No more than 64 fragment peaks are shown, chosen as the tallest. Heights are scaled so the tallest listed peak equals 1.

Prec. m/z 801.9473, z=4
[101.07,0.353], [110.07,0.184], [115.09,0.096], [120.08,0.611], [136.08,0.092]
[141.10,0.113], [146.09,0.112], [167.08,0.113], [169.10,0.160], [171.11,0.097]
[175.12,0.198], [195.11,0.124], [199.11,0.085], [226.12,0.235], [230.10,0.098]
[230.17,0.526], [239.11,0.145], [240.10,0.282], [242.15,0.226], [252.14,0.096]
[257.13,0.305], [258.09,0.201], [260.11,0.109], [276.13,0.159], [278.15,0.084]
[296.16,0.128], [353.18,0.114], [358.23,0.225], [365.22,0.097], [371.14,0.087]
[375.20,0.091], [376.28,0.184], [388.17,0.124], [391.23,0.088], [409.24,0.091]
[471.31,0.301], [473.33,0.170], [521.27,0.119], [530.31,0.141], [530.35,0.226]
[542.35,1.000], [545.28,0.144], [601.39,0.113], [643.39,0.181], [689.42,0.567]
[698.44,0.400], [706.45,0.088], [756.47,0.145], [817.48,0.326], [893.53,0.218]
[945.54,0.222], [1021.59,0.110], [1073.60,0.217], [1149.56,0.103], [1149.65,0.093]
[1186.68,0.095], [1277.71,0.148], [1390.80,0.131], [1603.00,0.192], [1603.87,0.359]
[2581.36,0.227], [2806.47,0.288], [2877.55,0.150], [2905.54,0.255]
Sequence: [TMT6plex]-QLAFQQQLLQMQQLQQQHLLNLQR, 0.99
Modifications: a TMT 6/10/11-plex tag on the N-terminus; Theoretical neutral mass: 3203.7553 Da; Mass error: +1.5 ppm; Bonds covered: 17 of 23; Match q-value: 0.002; Precursor neutral mass: 3203.760 Da
What each peak is:
| m/z | ion |
|---|---|
| 175.12 | y1 |
| 530.31 | y4 |
| 643.39 | y5 |
| 756.47 | y6 |
| 893.53 | y7 |
| 1021.59 | y8 |
| 1149.65 | y9 |
| 1277.71 | y10 |
| 1390.80 | y11 |
| 358.23 | b1 |
| 471.31 | b2 |
| 542.35 | b3 |
| 689.42 | b4 |
| 817.48 | b5 |
| 945.54 | b6 |
| 1073.60 | b7 |
| 1186.68 | b8 |
| 242.15 | int. QL |
| 257.13 | int. QQ |
| 260.11 | int. QM |
| 276.13 | int. FQ |
| 388.17 | int. QMQ |
| 101.07 | Q immonium |
| 110.07 | H immonium |
| 120.08 | F immonium |
| 230.17 | intact tag |

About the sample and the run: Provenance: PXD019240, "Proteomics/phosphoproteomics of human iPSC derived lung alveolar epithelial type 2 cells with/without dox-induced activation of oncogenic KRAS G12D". Organism of origin: Homo sapiens. The sample: strain: iPSC line with NKX2-1 GFP and SFTPC tdTomato reporters; material: iPSC-derived alveolar epithelial type 2 cells; genotype: doxycycline-inducible KRAS G12D in AAVS1; extract: whole proteome; tmt mix: doxycycline vs vehicle. Proteins were digested with trypsin. Acquisition was done on Q Exactive HF-X. The software merged each recognised isotope cluster into one peak at charge 1.